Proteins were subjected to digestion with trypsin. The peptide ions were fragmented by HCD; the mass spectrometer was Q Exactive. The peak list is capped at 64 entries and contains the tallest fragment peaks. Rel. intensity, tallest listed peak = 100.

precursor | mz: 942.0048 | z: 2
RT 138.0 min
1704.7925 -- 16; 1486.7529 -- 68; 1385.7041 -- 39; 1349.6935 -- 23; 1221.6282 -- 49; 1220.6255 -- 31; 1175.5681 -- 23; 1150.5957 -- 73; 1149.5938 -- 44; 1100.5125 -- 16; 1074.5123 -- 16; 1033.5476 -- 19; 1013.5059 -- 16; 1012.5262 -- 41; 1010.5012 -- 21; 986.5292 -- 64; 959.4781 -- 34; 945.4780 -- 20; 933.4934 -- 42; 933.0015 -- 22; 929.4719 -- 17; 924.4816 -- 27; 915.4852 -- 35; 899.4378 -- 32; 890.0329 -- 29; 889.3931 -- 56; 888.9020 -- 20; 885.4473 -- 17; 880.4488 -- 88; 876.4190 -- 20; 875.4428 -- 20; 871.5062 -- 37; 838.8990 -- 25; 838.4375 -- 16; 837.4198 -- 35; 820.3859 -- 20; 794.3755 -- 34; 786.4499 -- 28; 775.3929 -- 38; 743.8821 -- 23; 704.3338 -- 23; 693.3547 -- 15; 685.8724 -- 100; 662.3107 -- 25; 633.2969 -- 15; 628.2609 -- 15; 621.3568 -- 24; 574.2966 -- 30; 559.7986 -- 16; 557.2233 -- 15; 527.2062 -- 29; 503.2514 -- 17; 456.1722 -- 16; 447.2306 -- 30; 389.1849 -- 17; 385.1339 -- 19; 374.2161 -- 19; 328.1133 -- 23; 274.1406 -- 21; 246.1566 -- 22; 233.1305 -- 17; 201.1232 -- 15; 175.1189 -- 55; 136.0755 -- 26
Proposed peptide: AVLNDERVDELVVAQGR (90%)
Modifications: none
Theoretical neutral mass: 1881.9908 Da
Backbone bonds with an ion: 5 of 16
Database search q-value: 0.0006
Specificity: one end was not made by the enzyme
Residues whose order the peaks leave open: A1-D5, R7-V8, E10-G16
Fragment ions: 685.8724 = y(12)++, 880.4488 = b(8)-NH3, 986.5292 = y(9), 175.1189 = y(1), 933.4934 = precursor-NH3++, 1012.5262 = b(9), 871.5062 = y(8), 621.3568 = y(11)++, 933.0015 = precursor-H2O++